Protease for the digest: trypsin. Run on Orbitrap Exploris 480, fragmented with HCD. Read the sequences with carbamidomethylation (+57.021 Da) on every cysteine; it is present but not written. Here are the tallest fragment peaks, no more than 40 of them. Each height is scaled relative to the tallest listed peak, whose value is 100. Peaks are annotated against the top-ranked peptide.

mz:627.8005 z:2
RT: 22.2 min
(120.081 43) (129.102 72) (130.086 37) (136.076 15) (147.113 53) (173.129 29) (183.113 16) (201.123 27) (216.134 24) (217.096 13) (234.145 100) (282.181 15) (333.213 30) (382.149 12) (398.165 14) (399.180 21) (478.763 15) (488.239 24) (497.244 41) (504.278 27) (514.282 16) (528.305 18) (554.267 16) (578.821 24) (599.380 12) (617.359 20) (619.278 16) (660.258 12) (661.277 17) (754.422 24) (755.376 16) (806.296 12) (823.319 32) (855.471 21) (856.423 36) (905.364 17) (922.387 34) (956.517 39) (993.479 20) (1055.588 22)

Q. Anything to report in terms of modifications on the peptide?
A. No, there is none to report.

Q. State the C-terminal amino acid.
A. It is lysine (K).

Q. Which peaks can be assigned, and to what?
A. y1 147.113 | y2 234.145 | y3 333.213 | y6 755.376 | y7 856.423 | y8 993.479 | y8++ 497.244 | y9++ 554.267 | b3 399.180 | b5 660.258 | b6 823.319 | b7 922.387 | y1-H2O 129.102 | y1-NH3 130.086 | y2-H2O 216.134 | y8-H2O++ 488.239 | b3-NH3 382.149 | b6-NH3 806.296 | b7-NH3 905.364 | immonium F 120.081 | immonium Y 136.076

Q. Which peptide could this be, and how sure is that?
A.
1. FNHTCYVVSK, probability 99%
Likely interfering peptide: VTVTTHIGAQTK/2 at m/z 628.35, with b2 201.123 | y5 504.278 | y6 617.359 | y7 754.422 | y8 855.471 | y9 956.517 | y10 1055.588